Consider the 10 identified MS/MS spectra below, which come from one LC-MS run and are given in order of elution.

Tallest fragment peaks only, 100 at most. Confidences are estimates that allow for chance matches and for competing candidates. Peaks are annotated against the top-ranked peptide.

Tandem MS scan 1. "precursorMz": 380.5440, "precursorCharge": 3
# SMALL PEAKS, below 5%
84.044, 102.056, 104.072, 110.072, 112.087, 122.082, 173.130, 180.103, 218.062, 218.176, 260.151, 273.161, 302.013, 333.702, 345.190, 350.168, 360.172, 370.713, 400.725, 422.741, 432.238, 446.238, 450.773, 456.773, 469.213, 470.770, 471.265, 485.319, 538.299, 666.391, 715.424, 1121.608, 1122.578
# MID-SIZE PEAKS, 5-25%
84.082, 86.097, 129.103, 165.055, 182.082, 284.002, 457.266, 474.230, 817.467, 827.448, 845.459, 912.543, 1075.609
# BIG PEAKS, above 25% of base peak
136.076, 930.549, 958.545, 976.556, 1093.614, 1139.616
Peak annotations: 182.082: y1 | 538.299: y4 | 666.391: y5 | 333.702: y5++ | 345.190: b3 | 474.230: b4 | 845.459: b7 | 958.545: b8 | 370.713: b6-H2O++ | 827.448: b7-H2O | 470.770: b8-H2O++ | 471.265: b8-NH3++ | 446.238: a4 | 817.467: a7 | 930.549: a8 | 1139.616: p | 485.319: KRSL internal | 84.044: immonium E-H2O | 84.082: immonium K-NH3 | 86.097: immonium L/I | 102.056: immonium E | 112.087: immonium R-NH3 | 136.076: immonium Y
Peptide call: RTSEKRSLY
Estimated probability: 99%
Mass error: +0.6 ppm
Explained intensity: 68%
Protein's organism: Homo sapiens

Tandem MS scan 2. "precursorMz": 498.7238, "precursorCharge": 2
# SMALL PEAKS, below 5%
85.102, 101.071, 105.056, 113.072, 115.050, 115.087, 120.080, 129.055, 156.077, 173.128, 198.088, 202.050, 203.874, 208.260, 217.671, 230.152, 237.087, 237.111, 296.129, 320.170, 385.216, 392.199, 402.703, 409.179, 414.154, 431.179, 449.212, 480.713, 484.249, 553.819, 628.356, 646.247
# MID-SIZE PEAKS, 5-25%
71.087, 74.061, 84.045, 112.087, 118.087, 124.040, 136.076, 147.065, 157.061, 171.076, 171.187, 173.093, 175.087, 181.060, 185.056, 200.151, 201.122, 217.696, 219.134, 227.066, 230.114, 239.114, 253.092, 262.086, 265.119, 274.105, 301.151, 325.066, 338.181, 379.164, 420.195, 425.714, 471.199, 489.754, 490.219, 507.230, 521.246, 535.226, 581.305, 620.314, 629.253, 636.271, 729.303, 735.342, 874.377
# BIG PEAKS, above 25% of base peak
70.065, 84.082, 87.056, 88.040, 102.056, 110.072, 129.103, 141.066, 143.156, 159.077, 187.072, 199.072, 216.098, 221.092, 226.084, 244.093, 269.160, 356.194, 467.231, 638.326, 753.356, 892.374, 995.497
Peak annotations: 118.087: y1 | 219.134: y2 | 356.194: y3 | 484.249: y4 | 581.305: y5 | 638.326: y6 | 753.356: y7 | 244.093: b2 | 201.122: y2-H2O | 338.181: y3-H2O | 620.314: y6-H2O | 735.342: y7-H2O | 226.084: b2-H2O | 227.066: b2-NH3 | 431.179: b8-H2O++ | 87.056: a1 | 216.098: a2 | 70.065: immonium P | 74.061: immonium T | 84.045: immonium E-H2O | 88.040: immonium D | 101.071: immonium Q | 102.056: immonium E | 110.072: immonium H
Peptide call: NEDGPQHTV
Estimated probability: 99%
Mass error: +2.2 ppm
Explained intensity: 39%
Protein's organism: Homo sapiens

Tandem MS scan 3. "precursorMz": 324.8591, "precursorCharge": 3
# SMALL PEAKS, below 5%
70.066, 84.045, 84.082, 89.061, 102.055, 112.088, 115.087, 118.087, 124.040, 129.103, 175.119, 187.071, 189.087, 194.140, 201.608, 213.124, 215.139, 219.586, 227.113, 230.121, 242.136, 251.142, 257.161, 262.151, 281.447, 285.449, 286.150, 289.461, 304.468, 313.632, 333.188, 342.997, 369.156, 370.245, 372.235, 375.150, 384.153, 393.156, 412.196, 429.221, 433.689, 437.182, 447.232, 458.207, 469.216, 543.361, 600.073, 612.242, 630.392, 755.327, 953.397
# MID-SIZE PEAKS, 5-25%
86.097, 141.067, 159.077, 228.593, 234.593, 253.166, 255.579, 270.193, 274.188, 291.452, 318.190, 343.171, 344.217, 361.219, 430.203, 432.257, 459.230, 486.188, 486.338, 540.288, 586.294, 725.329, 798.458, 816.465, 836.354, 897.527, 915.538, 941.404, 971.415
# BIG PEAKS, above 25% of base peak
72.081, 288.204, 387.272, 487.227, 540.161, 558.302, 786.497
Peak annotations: 118.087: y1 | 274.188: y2 | 387.272: y3 | 194.140: y3++ | 486.338: y4 | 543.361: y5 | 630.392: y6 | 786.497: y7 | 915.538: y8 | 187.071: b2 | 343.171: b3 | 430.203: b4 | 487.227: b5 | 586.294: b6 | 257.161: y2-NH3 | 370.245: y3-NH3 | 897.527: y8-H2O | 412.196: b4-H2O | 469.216: b5-H2O | 159.077: a2 | 459.230: a5 | 558.302: a6 | 270.193: IR internal | 286.150: ER internal | 72.081: immonium V | 84.045: immonium E-H2O | 86.097: immonium L/I | 102.055: immonium E | 112.088: immonium R-NH3
Peptide call: GERSGVIRV
Estimated probability: 99%
Mass error: +4.4 ppm
Explained intensity: 60%
Protein's organism: Homo sapiens

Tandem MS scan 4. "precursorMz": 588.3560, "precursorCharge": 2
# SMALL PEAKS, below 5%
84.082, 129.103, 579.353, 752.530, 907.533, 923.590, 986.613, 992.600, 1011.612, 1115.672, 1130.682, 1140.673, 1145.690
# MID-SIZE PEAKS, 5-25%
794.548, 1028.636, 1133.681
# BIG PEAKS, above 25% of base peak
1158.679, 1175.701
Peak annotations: 794.548: b6 | 923.590: b7 | 992.600: b8-H2O | 579.353: p-H2O++ | 1175.701: p
Peptide call: VLRRIRESF
Estimated probability: 90%
Mass error: +3.4 ppm
Explained intensity: 61%
Protein's organism: Homo sapiens

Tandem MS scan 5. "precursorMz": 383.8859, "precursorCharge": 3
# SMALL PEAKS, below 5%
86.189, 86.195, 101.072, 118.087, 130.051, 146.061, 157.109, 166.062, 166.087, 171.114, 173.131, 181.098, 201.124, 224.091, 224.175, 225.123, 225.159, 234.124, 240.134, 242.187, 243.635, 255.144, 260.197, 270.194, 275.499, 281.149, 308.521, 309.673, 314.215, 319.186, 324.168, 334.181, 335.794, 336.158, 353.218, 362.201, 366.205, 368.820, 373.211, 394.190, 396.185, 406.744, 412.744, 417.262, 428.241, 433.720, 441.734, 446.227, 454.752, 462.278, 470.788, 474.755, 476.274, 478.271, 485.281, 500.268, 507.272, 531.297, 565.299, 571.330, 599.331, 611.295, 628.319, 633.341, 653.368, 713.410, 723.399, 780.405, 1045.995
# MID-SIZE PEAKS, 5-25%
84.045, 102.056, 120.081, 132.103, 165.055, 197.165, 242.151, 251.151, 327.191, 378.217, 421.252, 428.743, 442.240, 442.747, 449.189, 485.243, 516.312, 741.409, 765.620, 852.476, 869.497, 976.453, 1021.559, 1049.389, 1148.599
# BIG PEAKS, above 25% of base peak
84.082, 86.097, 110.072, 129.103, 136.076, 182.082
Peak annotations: 182.082: y1 | 281.149: y2 | 633.341: y5 | 780.405: y6 | 1021.559: y8 | 242.187: b2 | 869.497: b7 | 446.227: y7-NH3++ | 224.175: b2-H2O | 225.159: b2-NH3 | 353.218: b3-NH3 | 852.476: b7-NH3 | 476.274: b8-NH3++ | 378.217: p-NH3+++ | 324.168: SHV internal | 84.045: immonium Q-NH3 | 84.082: immonium K-NH3 | 86.097: immonium L/I | 101.072: immonium Q | 110.072: immonium H | 120.081: immonium F | 136.076: immonium Y
Peptide call: KLQFKSHVY
Estimated probability: 99%
Mass error: +1.4 ppm
Explained intensity: 49%
Protein's organism: Homo sapiens

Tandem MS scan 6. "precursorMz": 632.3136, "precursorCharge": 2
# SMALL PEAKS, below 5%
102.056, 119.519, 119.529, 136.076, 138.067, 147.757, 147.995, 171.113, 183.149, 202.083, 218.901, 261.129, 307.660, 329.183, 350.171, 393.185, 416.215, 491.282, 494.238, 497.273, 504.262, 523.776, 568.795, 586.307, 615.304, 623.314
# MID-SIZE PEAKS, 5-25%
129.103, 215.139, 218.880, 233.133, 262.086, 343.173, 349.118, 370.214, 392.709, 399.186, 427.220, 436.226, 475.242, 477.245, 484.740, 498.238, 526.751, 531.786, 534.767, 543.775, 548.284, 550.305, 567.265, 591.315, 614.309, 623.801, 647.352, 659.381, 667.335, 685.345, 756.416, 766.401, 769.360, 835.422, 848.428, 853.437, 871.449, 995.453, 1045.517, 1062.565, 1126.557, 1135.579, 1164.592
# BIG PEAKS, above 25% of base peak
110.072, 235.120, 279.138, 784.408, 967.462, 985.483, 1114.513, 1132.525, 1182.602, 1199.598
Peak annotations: 279.138: y2 | 393.185: y3 | 1126.557: y10 | 235.120: b2 | 477.245: b4 | 614.309: b5 | 307.660: b5++ | 685.345: b6 | 343.173: b6++ | 784.408: b7 | 392.709: b7++ | 871.449: b8 | 436.226: b8++ | 985.483: b9 | 1132.525: b10 | 215.139: y2-CH4SO | 261.129: y2-H2O | 329.183: y3-CH4SO | 416.215: y4-CH4SO | 769.360: y7-H2O | 1062.565: y10-CH4SO | 667.335: b6-H2O | 766.401: b7-H2O | 853.437: b8-H2O | 427.220: b8-H2O++ | 967.462: b9-H2O | 484.740: b9-NH3++ | 1114.513: b10-H2O | 756.416: a7 | 623.314: p-H2O++ | 623.801: p-NH3++ | 171.113: AV internal | 202.083: SN internal | 262.086: NM(ox) internal | 349.118: SNM(ox) internal | 548.284: PIEHA internal | 647.352: PIEHAV internal | 102.056: immonium E | 110.072: immonium H
Peptide call: HPIEHAVSNM(ox)L
Estimated probability: 99%
Mass error: +3.9 ppm
Explained intensity: 68%
Protein's organism: Homo sapiens

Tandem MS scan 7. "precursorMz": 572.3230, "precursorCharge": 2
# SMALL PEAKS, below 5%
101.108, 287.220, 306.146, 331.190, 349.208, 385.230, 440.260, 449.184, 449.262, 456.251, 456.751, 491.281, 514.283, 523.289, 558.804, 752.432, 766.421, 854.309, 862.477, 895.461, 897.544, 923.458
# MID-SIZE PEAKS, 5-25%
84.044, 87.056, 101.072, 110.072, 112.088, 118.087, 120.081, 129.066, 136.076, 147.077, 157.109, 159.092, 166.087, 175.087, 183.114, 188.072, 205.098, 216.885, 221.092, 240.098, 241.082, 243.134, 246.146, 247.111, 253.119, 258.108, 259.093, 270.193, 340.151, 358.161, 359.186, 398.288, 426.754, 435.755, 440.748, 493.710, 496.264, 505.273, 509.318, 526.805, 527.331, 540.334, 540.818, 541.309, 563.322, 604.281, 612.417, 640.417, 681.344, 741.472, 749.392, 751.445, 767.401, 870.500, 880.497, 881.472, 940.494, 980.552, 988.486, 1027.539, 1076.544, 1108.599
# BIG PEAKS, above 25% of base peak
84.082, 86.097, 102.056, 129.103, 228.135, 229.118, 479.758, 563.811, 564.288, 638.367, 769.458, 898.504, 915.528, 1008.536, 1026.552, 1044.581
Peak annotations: 118.087: y1 | 246.146: y2 | 270.193: b2 | 398.288: b3 | 527.331: b4 | 640.417: b5 | 769.458: b6 | 385.230: b6++ | 898.504: b7 | 1026.552: b8 | 228.135: y2-H2O | 229.118: y2-NH3 | 358.161: y3-NH3 | 509.318: b4-H2O | 751.445: b6-H2O | 752.432: b6-NH3 | 880.497: b7-H2O | 881.472: b7-NH3 | 440.748: b7-H2O++ | 505.273: b8-NH3++ | 612.417: a5 | 563.322: p-H2O++ | 563.811: p-NH3++ | 84.044: immonium E-H2O | 84.082: immonium K-NH3 | 86.097: immonium L/I | 101.072: immonium Q | 101.108: immonium K | 102.056: immonium E | 112.088: immonium R-NH3
Peptide call: RLKELEEQV
Estimated probability: 99%
Mass error: +1.7 ppm
Explained intensity: 44%
Protein's organism: Homo sapiens
Probably co-isolated: RLVGDRNEW/2 at m/z 572.80, with 205.098: y1 | 541.309: b5 | 604.281: y4 | 940.494: b8 | 988.486: y8

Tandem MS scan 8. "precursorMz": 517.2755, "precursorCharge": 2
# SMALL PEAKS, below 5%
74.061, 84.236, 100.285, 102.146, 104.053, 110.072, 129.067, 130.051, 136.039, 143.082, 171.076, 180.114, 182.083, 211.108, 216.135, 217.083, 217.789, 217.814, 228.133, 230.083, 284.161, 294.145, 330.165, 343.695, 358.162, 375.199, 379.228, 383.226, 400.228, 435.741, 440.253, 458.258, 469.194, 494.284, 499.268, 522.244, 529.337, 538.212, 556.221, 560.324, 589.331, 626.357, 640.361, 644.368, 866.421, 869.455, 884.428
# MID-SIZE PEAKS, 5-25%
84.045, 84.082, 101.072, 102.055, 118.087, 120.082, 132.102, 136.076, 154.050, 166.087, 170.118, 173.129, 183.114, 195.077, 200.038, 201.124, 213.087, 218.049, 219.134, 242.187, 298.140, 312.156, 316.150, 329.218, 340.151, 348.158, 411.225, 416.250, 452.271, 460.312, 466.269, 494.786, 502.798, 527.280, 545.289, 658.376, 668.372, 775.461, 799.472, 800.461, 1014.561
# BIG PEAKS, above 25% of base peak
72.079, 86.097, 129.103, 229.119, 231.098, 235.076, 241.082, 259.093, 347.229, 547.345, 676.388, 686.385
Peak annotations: 132.102: y1 | 219.134: y2 | 347.229: y3 | 460.312: y4 | 547.345: y5 | 676.388: y6 | 775.461: y7 | 259.093: b2 | 358.162: b3 | 201.124: y2-H2O | 329.218: y3-H2O | 529.337: y5-H2O | 658.376: y6-H2O | 379.228: y7-H2O++ | 241.082: b2-H2O | 340.151: b3-H2O | 469.194: b4-H2O | 556.221: b5-H2O | 102.055: a1 | 231.098: a2 | 330.165: a3 | 211.108: EV-H2O internal | 216.135: KS internal | 217.083: ES internal | 229.119: EV internal | 242.187: LK internal | 298.140: VES-H2O internal | 316.150: VES internal | 416.250: SLKS internal | 458.258: ESLK internal | 72.079: immonium V | 84.045: immonium E-H2O | 84.082: immonium K-NH3 | 86.097: immonium L/I
Peptide call: EEVESLKSI
Estimated probability: 99%
Mass error: +2.5 ppm
Explained intensity: 52%

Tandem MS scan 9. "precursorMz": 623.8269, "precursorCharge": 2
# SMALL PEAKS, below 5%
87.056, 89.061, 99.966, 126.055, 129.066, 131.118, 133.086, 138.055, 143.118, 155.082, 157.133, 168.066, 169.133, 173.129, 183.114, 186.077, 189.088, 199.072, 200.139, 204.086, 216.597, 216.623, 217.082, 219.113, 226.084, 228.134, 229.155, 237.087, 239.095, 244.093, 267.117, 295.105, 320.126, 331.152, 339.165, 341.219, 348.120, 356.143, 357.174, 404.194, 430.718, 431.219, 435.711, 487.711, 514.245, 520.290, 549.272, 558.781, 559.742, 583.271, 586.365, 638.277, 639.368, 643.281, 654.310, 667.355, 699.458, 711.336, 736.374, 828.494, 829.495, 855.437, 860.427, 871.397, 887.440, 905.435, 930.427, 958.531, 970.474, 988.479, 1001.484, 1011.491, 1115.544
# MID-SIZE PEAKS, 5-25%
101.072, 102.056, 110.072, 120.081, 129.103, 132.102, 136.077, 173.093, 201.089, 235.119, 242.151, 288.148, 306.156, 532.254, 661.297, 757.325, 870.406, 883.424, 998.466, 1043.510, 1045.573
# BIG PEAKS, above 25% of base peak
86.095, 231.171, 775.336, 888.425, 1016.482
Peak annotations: 132.102: y1 | 231.171: y2 | 586.365: y5 | 235.119: b2 | 306.156: b3 | 532.254: b5 | 661.297: b6 | 331.152: b6++ | 775.336: b7 | 888.425: b8 | 1016.482: b9 | 1115.544: b10 | 341.219: y3-H2O | 288.148: b3-H2O | 514.245: b5-H2O | 643.281: b6-H2O | 757.325: b7-H2O | 870.406: b8-H2O | 871.397: b8-NH3 | 435.711: b8-H2O++ | 998.466: b9-H2O | 549.272: b10-H2O++ | 860.427: a8 | 200.139: NL-CO internal | 226.084: EN-H2O internal | 228.134: NL internal | 242.151: LQ internal | 244.093: EN internal | 356.143: PEE internal | 583.271: PEENL internal | 638.277: PAPEEN internal | 711.336: PEENLQ internal | 86.095: immonium L/I | 87.056: immonium N | 101.072: immonium Q | 102.056: immonium E | 110.072: immonium H
Peptide call: HPAPEENLQVL
Estimated probability: 99%
Mass error: +3.1 ppm
Explained intensity: 75%
Protein's organism: Homo sapiens

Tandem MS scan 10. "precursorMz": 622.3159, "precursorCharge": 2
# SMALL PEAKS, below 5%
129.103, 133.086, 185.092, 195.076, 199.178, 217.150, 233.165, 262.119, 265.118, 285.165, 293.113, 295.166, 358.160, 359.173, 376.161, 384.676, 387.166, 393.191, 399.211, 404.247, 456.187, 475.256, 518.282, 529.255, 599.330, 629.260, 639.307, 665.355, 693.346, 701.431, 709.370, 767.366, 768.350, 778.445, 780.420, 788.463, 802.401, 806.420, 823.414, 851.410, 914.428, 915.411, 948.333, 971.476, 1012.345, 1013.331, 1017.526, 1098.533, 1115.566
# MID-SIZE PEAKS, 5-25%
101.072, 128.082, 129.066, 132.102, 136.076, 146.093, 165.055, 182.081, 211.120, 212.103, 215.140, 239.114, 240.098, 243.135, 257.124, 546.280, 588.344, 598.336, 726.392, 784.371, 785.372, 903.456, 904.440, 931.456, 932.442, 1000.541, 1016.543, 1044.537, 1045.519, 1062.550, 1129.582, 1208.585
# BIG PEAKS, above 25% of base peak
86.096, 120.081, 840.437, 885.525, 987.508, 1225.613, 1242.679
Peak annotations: 182.081: y1 | 295.166: y2 | 598.336: y4 | 726.392: y5 | 840.437: y6 | 987.508: y7 | 1115.566: y8 | 257.124: b2 | 802.401: b6 | 1062.550: b8 | 709.370: y5-NH3 | 823.414: y6-NH3 | 1098.533: y8-NH3 | 239.114: b2-H2O | 240.098: b2-NH3 | 387.166: b3-NH3 | 785.372: b6-NH3 | 393.191: b6-NH3++ | 931.456: b7-H2O | 932.442: b7-NH3 | 1044.537: b8-H2O | 1045.519: b8-NH3 | 101.072: a1 | 262.119: FN internal | 285.165: QR internal | 399.211: NQR internal | 546.280: FNQR internal | 86.096: immonium L/I | 120.081: immonium F | 136.076: immonium Y
Peptide call: QQFNQRFIY
Estimated probability: 99%
Mass error: +2.2 ppm
Explained intensity: 46%
Protein's organism: Homo sapiens

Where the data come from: Species of origin: Homo sapiens. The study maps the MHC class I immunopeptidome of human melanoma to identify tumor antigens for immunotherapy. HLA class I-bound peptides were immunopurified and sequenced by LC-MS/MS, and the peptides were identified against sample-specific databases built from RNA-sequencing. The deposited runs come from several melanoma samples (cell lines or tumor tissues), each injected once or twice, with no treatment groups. There was no protease digestion in this experiment. Spectrometer: orbitrap.